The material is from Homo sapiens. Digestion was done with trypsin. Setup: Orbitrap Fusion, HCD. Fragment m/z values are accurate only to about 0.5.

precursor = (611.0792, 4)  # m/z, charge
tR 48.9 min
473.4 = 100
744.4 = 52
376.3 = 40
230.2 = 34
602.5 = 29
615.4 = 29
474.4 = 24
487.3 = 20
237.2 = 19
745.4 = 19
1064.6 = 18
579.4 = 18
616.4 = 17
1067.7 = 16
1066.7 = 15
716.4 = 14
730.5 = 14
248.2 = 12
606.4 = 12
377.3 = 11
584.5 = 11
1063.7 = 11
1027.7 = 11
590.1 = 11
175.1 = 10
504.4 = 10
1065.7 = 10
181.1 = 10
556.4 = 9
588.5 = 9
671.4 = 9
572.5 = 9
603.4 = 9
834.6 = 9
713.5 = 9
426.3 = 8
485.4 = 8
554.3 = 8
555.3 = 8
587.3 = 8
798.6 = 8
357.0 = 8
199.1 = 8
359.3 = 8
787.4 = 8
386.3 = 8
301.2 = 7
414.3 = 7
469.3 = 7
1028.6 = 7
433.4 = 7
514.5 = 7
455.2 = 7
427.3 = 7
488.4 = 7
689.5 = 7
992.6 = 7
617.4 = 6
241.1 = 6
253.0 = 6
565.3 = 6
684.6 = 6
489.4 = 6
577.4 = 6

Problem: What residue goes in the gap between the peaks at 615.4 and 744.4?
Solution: The match is glutamate (E): gap 129.0, residue mass 129.0.

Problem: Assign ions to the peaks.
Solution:
376.3: y1 +K[TMT6plex]
473.4: y2 +P
237.2: y2++
602.5: y3 +E
730.5: y4 +Q
1027.7: y7 +PTV
514.5: y7++
487.3: b2 +[TMT6plex]-EQ
615.4: b3 +Q
744.4: b4 +E
565.3: b9++
584.5: y3-H2O
713.5: y4-NH3
469.3: b2-H2O
556.4: b9-H2O++
587.3: a3
716.4: a4
377.3: y1 isotope
474.4: y2 isotope
488.4: b2 isotope
603.4: y3 isotope
745.4: b4 isotope
1028.6: y7 isotope

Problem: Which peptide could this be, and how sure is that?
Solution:
* [TMT6plex]-EQQEPSSGGSVVPTVQEPK[TMT6plex] (confident, 99%)

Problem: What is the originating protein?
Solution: Protein disulfide-isomerase TMX3 (TMX3, Q96JJ7), residues 428 to 446.

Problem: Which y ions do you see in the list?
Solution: y1, y2, y3, y4 and y7.